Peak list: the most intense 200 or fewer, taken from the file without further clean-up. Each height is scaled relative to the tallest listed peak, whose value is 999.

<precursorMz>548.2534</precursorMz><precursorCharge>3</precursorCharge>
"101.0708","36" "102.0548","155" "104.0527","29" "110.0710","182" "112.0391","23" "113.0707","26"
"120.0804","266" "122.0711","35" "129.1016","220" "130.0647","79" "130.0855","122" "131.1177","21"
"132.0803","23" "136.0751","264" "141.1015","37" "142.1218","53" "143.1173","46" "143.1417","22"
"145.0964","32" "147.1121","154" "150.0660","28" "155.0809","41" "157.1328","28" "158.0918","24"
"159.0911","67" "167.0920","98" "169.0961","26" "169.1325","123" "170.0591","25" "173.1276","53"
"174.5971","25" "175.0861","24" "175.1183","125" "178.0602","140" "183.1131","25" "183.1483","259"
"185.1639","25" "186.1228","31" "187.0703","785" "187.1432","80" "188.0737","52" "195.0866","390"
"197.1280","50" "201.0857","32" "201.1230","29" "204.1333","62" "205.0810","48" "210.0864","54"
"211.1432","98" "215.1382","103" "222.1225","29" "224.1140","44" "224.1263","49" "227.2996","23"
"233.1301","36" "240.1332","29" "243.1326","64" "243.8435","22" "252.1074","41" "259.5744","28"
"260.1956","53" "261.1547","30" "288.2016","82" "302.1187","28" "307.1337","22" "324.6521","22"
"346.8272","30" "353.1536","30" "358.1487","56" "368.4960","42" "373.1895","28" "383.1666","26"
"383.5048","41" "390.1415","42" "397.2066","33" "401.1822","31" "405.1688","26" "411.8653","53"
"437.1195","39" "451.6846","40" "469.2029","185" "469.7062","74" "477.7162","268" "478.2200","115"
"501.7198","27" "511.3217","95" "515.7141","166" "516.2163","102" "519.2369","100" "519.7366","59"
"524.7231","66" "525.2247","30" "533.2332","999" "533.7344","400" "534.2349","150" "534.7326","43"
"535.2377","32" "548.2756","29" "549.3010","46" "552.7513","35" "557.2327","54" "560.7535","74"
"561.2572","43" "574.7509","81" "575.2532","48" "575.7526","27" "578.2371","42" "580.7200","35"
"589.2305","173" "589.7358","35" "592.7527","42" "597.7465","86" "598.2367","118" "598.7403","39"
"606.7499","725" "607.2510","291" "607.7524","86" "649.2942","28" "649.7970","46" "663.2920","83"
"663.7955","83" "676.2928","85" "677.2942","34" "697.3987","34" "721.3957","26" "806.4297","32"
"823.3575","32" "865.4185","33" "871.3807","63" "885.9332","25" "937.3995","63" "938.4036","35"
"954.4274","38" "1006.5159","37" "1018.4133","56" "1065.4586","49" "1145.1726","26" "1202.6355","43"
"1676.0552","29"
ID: GHGTWHFNQM(ox)LLEG
Probability: 99%
Other possibilities: -
Monoisotopic mass: 1641.7358 Da
Backbone bonds with an ion: 11 of 13
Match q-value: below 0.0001
Order not fixed by the main ion series: G1-H2, E13-G14
Marked peaks:
mz,ion
101.0708,imm. Q
102.0548,imm. E
104.0527,imm. M
110.0710,imm. H
120.0804,imm. F
159.0911,imm. W
167.0920,a2
187.0703,y2-18
188.0737,y2-18+i
195.0866,b2
205.0810,y2
215.1382,internal-LE-28
224.1140,a3
243.1326,internal-LE
252.1074,b3
353.1536,b4
390.1415,internal-NQM(ox)
469.2029,b8^2
469.7062,b8^2+i
524.7231,b9-17^2
525.2247,b9-17^2+i
533.2332,b9^2
533.7344,b9^2+i
534.2349,b9^2+2i
534.7326,b9^2+3i
552.7513,y9^2
597.7465,b10-18^2
598.2367,b10-17^2
598.7403,b10-17^2+i
606.7499,b10^2
607.2510,b10^2+i
607.7524,b10^2+2i
663.2920,b11^2
663.7955,b11^2+i
676.2928,b6
677.2942,b6+i
823.3575,b7
937.3995,b8
938.4036,b8+i
1065.4586,b9

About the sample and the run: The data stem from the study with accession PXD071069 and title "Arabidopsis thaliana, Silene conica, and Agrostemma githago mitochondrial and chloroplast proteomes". Recorded for this sample: organism: Arabidopsis thaliana; strain: Col-0; material: purified chloroplasts from rosette leaves; time: about 9 weeks after sowing; medium: potting mix, short day (10 h light); extract: PreOmics iST lysis, S-trap tryptic digest. Proteins were digested with trypsin. The instrument in this experiment was Q Exactive HF; ions were fragmented by HCD.